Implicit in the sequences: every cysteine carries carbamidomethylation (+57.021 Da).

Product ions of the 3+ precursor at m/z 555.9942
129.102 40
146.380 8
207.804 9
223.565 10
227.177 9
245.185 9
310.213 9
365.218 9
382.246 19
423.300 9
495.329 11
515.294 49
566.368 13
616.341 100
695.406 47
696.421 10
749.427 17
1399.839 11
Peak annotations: 616.34 [y_6], 515.29 [y_5], 423.30 [b_4], 310.21 [b_3], 227.18 [internal IL]
Ranked matches:
1) IPVILFPGNVTGVSPR	90%
Modified residues: none; Theoretical neutral mass: 1664.9614 Da; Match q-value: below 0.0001; From protein: Geranylgeranylglyceryl phosphate synthase (NVIE_020530, A0A060HLD8); Location: 79-94; Measured neutral mass: 1664.961 Da

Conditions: Material from Nitrososphaera viennensis EN76 was analysed. Digestion was done with trypsin. Instrument: Q Exactive Plus. Processing: isotope clusters collapsed and converted to charge 1; other peaks left as measured.